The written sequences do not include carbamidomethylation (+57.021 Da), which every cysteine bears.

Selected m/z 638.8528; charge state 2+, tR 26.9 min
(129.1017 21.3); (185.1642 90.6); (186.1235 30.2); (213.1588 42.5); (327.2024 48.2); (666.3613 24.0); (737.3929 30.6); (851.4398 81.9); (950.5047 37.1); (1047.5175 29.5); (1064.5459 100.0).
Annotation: 666.3613 [y4], 737.3929 [y5], 851.4398 [y6], 950.5047 [y7], 1064.5459 [y8], 213.1588 [b2], 327.2024 [b3], 129.1017 [y1-18], 1047.5175 [y8-17], 185.1642 [a2]
Potential peptides:
#1 VINVNAK[GG]NYK (firm)
Species: Mus musculus
Precursor neutral mass: 1275.691 Da
Order not shown by the fragments: V1-I2, K7-K10

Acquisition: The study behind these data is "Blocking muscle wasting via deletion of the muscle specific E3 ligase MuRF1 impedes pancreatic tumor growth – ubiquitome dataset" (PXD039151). The biological material was derived from Mus musculus. Recorded for this sample: material: tibialis anterior muscle (pooled); extract: diGly (K-ε-GG) ubiquitin remnant peptide enrichment. Enzymatic digestion was performed using trypsin. Note that the data were acquired on Orbitrap Fusion Lumos with HCD fragmentation.